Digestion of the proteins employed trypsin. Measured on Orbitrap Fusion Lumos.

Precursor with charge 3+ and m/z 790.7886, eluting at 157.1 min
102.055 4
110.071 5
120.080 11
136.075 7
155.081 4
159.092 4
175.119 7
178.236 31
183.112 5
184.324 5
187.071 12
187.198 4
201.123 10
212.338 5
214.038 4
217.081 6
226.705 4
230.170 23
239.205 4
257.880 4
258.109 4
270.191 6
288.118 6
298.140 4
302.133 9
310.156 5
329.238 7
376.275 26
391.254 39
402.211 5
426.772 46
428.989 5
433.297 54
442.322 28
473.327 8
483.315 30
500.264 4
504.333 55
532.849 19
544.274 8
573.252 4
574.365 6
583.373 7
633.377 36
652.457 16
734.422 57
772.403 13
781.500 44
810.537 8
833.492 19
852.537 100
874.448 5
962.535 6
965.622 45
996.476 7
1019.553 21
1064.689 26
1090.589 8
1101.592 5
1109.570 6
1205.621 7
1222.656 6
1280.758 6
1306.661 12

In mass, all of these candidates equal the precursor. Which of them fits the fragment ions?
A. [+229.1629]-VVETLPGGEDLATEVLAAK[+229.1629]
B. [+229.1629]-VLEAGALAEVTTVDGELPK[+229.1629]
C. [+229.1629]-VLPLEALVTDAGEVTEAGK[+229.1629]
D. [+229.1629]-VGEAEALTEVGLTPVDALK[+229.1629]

Candidate C, [+229.1629]-VLPLEALVTDAGEVTEAGK[+229.1629].

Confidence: almost certain, 99%
Fragment matches: 376.28 y1 | 433.30 y2 | 504.33 y3 | 633.38 y4 | 734.42 y5 | 833.49 y6 | 962.54 y7 | 1019.55 y8 | 1090.59 y9 | 1205.62 y10 | 1306.66 y11 | 329.24 b1 | 442.32 b2 | 652.46 b4 | 781.50 b5 | 852.54 b6 | 965.62 b7 | 1064.69 b8 | 1280.76 b10 | 183.11 int VT-H2O | 187.07 int DA | 201.12 int VT | 217.08 int TD | 258.11 int AGE | 288.12 int TDA | 302.13 int TEA | 102.06 imm. E | 230.17 intact tag